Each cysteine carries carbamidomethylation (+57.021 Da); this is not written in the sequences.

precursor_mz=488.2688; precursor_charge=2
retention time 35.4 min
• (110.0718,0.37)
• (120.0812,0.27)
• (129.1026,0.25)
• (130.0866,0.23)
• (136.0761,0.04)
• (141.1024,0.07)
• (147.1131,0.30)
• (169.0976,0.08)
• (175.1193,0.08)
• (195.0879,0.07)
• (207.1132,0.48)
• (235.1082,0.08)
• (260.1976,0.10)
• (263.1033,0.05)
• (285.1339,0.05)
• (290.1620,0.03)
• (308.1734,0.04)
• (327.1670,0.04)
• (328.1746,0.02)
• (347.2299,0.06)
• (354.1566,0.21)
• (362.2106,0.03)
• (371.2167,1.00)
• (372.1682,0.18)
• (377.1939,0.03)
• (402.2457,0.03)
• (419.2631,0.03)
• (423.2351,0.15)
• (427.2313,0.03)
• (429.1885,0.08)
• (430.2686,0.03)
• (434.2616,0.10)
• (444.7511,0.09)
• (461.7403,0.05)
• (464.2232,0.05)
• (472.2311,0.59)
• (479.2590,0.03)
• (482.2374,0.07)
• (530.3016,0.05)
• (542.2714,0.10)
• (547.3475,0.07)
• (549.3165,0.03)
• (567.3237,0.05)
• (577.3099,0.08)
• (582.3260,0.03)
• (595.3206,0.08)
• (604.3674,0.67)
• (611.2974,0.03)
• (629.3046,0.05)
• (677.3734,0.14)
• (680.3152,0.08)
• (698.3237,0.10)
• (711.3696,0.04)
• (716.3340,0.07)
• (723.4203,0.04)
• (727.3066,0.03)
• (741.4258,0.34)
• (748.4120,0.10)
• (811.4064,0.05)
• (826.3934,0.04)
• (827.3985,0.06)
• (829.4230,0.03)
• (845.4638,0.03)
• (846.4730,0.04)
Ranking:
* SFHGLSSLK, very strong
PTMs: none; Molecular formula: C44H70N12O13; Precursor error: +4.6 ppm; Intensity explained: 70%
Matched peaks: y(1) (147.1131), y(2) (260.1976), y(3) (347.2299), y(4) (434.2616), y(5) (547.3475), y(6) (604.3674), y(7) (741.4258), y(7)²⁺ (371.2167), y(8)²⁺ (444.7511), b(2) (235.1082), b(3) (372.1682), b(4) (429.1885), b(5) (542.2714), b(6) (629.3046), b(7) (716.3340), b(8) (829.4230), y(1)-H2O (129.1026), y(1)-NH3 (130.0866), y(7)-H2O (723.4203), y(7)-H2O²⁺ (362.2106), b(3)-H2O (354.1566), b(6)-H2O (611.2974), b(7)-H2O (698.3237), b(8)-H2O (811.4064), a(2) (207.1132), precursor-H2O²⁺ (479.2590), HG internal (195.0879), FH internal (285.1339), HGL internal (308.1734), H immonium (110.0718), F immonium (120.0812)

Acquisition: Sample: Homo sapiens. The method of fragmentation was HCD.